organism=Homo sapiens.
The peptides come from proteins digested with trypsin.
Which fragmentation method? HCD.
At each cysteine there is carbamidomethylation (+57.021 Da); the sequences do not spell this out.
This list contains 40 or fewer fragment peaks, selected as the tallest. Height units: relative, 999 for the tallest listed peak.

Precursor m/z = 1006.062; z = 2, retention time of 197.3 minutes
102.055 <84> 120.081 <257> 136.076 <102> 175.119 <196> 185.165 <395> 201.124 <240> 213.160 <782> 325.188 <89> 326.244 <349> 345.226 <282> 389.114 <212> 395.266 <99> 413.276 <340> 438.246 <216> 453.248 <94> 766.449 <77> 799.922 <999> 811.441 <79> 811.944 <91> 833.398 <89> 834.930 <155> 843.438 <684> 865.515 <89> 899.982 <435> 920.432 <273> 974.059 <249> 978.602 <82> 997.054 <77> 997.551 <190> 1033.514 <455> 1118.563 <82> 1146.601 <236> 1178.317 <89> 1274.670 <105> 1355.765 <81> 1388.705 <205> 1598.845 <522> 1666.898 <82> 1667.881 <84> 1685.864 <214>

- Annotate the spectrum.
  y4 438.246; y7 +M(ox)FT 833.398; y8 +S 920.432; y9 +L 1033.514; y10 +L 1146.601; y12 +NQ 1388.705; y14 +PL 1598.845; y14²⁺ 799.922; y15 +S 1685.864; y15²⁺ 843.438; y16²⁺ +I 899.982; b2 +LV 213.160; b3 +I 326.244; b4 +S 413.276; b8 865.515; b9 +L 978.602; y15-CH4SO²⁺ 811.441; y15-NH3²⁺ 834.930; b4-H2O 395.266; a2 185.165; prec-CH4SO²⁺ 974.059; prec-H2O²⁺ 997.054; prec-NH3²⁺ 997.551; int. IS 201.124; int. PLN 325.188; int. PLNQ 453.248; imm(F) 120.081; y15-CH4SO²⁺ iso1 811.944

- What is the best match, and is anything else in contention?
  1) LVISPLNQLLSM(ox)FTGPHK (0.99)

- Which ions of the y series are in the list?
  y4, y7, y8, y9, y10, y12, y14, y15 and y16.

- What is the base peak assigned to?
  The ion y14²⁺ accounts for m/z 799.922: the last 14 residues (PLNQLLSMFTGPHK), charge 2+.

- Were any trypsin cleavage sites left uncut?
  Zero.